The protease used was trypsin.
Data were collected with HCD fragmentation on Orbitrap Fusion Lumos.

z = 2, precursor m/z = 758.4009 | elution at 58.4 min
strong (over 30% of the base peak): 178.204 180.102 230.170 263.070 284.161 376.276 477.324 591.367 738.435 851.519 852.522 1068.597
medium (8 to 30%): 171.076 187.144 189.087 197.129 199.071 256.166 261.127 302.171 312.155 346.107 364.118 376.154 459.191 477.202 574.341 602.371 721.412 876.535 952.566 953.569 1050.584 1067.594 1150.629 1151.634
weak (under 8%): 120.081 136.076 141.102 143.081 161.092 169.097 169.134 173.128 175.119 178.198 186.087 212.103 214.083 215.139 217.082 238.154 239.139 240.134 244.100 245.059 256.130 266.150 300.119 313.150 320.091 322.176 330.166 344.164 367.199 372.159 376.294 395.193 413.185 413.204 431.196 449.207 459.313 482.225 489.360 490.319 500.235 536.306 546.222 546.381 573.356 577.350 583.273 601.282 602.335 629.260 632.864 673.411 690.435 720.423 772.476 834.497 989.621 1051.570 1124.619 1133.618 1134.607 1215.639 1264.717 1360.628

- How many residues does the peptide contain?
  11 amino acid residues.

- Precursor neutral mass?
  Evaluating 2 × (m/z − 1.00728) gives 1514.787 Da.

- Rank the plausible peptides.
  STLM[Oxidation]DTLFNTK[TMT6plex]
How sure: very strong, 99%

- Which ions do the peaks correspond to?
  738.435 -> y_4, 591.367 -> y_3, 376.276 -> y_1, 230.170 -> tag ion, 477.324 -> y_2, 284.161 -> b_3-H2O, 263.070 -> internal M[Oxidation]D, 851.519 -> y_5, 346.107 -> internal M[Oxidation]DT-H2O, 1067.594 -> y_7, 364.118 -> internal M[Oxidation]DT, 376.154 -> internal LM[Oxidation]D, 189.087 -> b_2, 952.566 -> y_6, 312.155 -> internal DTL-H2O, 574.341 -> y_3-NH3, 302.171 -> b_3, 721.412 -> y_4-NH3, 171.076 -> b_2-H2O, 261.127 -> internal LM[Oxidation], 187.144 -> internal TL-CO, 1150.629 -> y_8-CH4SO, 477.202 -> internal TLM[Oxidation]D, 197.129 -> internal TL-H2O, 199.071 -> internal DT-H2O, 120.081 -> imm F, 720.423 -> y_4-H2O, 573.356 -> y_3-H2O, 215.139 -> internal TL, 161.092 -> a_2, 431.196 -> b_4-H2O, 834.497 -> y_5-NH3, 449.207 -> b_4, 217.082 -> internal DT, 459.313 -> y_2-H2O, 601.282 -> b_6-CH4SO, 546.222 -> b_5-H2O, 330.166 -> internal DTL, 500.235 -> b_5-CH4SO

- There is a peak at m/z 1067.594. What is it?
  The annotation at m/z 1067.594 is y_7, which stands for the last 7 residues (DTLFNTK), charge 1+.

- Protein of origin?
  Septin-6 (Septin6, Q9R1T4), residues 56 to 66; the same sequence is also encoded elsewhere (other genes: 1).

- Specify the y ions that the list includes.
  y1, y2, y3, y4, y5, y6 and y7.